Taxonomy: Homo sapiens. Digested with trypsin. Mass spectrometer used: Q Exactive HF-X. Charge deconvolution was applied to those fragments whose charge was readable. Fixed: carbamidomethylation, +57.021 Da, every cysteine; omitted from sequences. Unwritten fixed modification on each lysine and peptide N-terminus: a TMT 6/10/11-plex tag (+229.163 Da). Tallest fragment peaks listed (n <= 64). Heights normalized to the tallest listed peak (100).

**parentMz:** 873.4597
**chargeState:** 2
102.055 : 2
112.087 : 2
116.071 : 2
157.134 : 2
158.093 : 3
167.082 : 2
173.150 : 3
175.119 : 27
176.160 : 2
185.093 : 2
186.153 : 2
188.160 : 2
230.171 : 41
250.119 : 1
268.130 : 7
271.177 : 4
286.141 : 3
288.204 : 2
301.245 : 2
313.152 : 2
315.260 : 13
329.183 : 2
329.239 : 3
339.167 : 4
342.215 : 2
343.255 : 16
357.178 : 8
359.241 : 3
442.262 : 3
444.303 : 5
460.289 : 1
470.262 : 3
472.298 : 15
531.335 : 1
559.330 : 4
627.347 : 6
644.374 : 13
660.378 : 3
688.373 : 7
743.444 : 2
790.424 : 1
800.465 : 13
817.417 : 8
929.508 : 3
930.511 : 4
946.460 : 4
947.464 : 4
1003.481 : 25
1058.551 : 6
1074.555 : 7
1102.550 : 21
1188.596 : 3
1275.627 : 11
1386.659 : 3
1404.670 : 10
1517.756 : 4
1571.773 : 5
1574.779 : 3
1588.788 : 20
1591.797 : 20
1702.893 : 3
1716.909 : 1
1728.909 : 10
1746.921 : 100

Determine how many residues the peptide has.
14 residues.

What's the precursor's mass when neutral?
Computed: 1744.905 Da. Method: (m/z − 1.00728) × 2.

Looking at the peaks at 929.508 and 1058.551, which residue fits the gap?
The spacing of 129.043 matches glutamate (E), whose residue mass is 129.043.

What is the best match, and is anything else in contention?
- LESEEEGVPSTAIR	99%

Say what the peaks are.
cleaved tag at 230.171 | y1 at 175.119 | b7 at 1003.481 | b8 at 1102.550 | b1 at 343.255 | b2 at 472.298 | y8 at 800.465 | y6 at 644.374 | a1 at 315.260 | internal PSTA at 357.178 | b5 at 817.417 | a8 at 1074.555 | b4 at 688.373 | internal EGV-H2O at 268.130 | y10 at 1058.551 | y6-NH3 at 627.347 | a2 at 444.303 | b3 at 559.330 | y2-NH3 at 271.177 | b6 iso1 at 947.464 | b6 at 946.460 | a4 at 660.378 | y1-NH3 at 158.093 | internal EGV at 286.141 | internal PSTAI at 470.262 | y9 at 929.508 | y3 at 359.241 | y2 at 288.204 | R-NH3 immonium at 112.087 | E immonium at 102.055 | internal PS at 185.093 | internal PS-H2O at 167.082 | y3-NH3 at 342.215 | y7 at 743.444 | y4 at 460.289 | a3 at 531.335

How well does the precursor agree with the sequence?
The m/z calculates to 873.4596, so the error is +0.1 ppm.

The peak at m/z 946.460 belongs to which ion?
The ion b6 gives the peak at m/z 946.460; it corresponds to the first 6 residues (LESEEE), charge 1+.

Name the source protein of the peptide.
Cyclin-dependent kinase 1 (CDK1, P06493), residues 37 to 50.

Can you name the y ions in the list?
y1, y2, y3, y4, y6, y7, y8, y9 and y10.